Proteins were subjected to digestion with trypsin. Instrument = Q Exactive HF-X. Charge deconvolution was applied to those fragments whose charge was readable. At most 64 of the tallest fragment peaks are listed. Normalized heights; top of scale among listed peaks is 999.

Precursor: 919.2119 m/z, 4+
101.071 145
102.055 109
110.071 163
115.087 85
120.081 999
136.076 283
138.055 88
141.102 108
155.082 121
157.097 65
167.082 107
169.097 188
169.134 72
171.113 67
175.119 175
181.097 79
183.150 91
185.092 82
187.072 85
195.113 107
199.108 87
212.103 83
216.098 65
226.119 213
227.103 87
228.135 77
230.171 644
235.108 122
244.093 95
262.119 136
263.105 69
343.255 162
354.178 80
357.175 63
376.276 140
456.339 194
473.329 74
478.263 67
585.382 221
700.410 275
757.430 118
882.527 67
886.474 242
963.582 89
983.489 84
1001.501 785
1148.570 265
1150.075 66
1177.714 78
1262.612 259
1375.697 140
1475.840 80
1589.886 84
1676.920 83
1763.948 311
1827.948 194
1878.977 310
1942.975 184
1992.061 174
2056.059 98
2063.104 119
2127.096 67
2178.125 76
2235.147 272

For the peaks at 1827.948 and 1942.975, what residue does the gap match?
The distance between the peaks is 115.027, which fits the residue mass of aspartate (D), 115.027.

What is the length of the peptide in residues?
It contains 29 residues.

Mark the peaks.
175.12 [y_1+ +R], 478.26 [y_4+ +TTT], 963.58 [y_6+ +QK[TMT6plex]], 1177.71 [y_8+ +TI], 1827.95 [y_14+], 1942.98 [y_15+ +D], 2056.06 [y_16+ +L], 2127.10 [y_17+ +A], 1150.08 [y_19++ +GD], 343.26 [b_1+ +[TMT6plex]-L], 456.34 [b_2+ +L], 585.38 [b_3+ +E], 700.41 [b_4+ +D], 757.43 [b_5+ +G], 886.47 [b_6+ +E], 1001.50 [b_7+ +D], 1148.57 [b_8+ +F], 1262.61 [b_9+ +N], 1375.70 [b_10+ +L], 1475.84 [y_11-CH4SO+], 1589.89 [y_12-CH4SO+], 1676.92 [y_13-CH4SO+], 1763.95 [y_14-CH4SO+], 1878.98 [y_15-CH4SO+], 1992.06 [y_16-CH4SO+], 2063.10 [y_17-CH4SO+], 2178.13 [y_18-CH4SO+], 2235.15 [y_19-CH4SO+], 983.49 [b_7-H2O+], 171.11 [internal LG], 187.07 [internal GE], 228.14 [internal NL], 235.11 [internal DF-CO], 244.09 [internal GDA], 262.12 [internal FN], 263.11 [internal DF], 357.18 [internal LGDA], 101.07 [imm Q], 102.06 [imm E], 120.08 [imm F], 230.17 [tag ion]

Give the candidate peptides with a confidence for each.
[TMT6plex]-LLEDGEDFNLGDALDSSNSM[Oxidation]QTIQK[TMT6plex]TTTR (99%)

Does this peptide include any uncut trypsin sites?
1; cleavage was missed after K25.

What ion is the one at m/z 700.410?
The identity of the m/z 700.410 peak is b_4+: the first 4 residues (LLED), charge 1+.

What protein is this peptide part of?
Keratin, type I cytoskeletal 18 (KRT18, P05783), residues 383 to 411.

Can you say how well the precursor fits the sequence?
-0.3 ppm, based on a calculated m/z of 919.2121.